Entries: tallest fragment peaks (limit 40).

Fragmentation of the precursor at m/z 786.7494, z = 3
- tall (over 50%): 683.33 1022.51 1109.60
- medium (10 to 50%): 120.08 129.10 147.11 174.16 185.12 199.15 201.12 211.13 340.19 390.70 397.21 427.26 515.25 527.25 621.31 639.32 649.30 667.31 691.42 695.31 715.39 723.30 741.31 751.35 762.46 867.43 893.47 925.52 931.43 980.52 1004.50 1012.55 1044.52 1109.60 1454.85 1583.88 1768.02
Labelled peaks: 691.42 -> y6, 762.46 -> y7, 925.52 -> y8, 1012.55 -> y9, 1109.60 -> y10, 515.25 -> b5, 683.33 -> b7, 893.47 -> b9, 1022.51 -> b10, 1004.50 -> b10-H2O, 340.19 -> int(PLE), 120.08 -> immonium F
Top hit: TPSQTPAPLEVQPSYAFGQVLK
Probability correct: 0.90
Modifications: none
Calculated monoisotopic mass: 2357.2267 Da
Precursor mass error: -0.1 ppm
Explained intensity: 30%
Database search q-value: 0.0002
Observed mass: 2357.226 Da
Residues whose order the peaks leave open: T1-T5, P6-A7, P8-L9, V11-Q12, F17-K22

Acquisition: Proteolysis: trypsin.